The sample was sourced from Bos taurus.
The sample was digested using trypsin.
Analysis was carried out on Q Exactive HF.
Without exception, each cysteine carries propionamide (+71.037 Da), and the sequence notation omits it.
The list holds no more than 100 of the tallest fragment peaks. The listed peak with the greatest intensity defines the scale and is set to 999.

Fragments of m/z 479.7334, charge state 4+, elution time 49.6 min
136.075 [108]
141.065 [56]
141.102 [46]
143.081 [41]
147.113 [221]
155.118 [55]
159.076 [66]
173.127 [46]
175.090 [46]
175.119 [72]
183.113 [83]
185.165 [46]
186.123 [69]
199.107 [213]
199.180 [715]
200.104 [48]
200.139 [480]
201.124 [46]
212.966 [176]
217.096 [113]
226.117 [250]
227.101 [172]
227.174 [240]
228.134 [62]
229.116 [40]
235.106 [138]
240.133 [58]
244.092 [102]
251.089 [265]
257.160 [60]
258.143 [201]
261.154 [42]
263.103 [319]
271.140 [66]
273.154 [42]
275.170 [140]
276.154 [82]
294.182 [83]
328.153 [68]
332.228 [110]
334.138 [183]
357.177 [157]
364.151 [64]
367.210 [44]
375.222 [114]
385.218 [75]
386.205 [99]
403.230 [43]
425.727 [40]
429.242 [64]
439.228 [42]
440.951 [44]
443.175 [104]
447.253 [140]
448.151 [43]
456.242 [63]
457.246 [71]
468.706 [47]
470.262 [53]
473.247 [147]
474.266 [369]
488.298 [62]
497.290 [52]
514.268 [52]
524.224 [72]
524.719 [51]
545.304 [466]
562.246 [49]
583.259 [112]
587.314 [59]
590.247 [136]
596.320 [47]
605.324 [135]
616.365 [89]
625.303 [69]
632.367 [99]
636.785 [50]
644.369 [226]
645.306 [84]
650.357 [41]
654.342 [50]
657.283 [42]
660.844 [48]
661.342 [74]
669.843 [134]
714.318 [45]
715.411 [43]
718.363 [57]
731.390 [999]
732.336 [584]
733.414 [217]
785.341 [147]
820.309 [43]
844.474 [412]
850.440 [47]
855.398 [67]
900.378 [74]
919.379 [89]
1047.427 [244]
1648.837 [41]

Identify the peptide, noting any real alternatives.
FDAMSMHVQPQVAAQQK (prob. 0.99)

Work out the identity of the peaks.
y5 = 545.30 | y4 = 474.27 | b2 = 263.10 | b9 = 1047.43 | y6 = 644.37 | y1 = 147.11 | y2-NH3 = 258.14 | b3 = 334.14 | y2 = 275.17 | a2 = 235.11 | y3-NH3 = 386.21 | b8 = 919.38 | y3-H2O = 385.22 | b9 2+ = 524.22 | y4-NH3 = 457.25 | internal AAQ = 271.14 | y2-H2O = 257.16 | b11 2+ = 636.79 | y3 = 403.23 | b7 = 820.31 | y5 2+ = 273.15

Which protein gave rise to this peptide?
Villin-1 (VIL1, Q3SZP7), residues 375 to 391.

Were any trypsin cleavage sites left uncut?
Zero missed sites.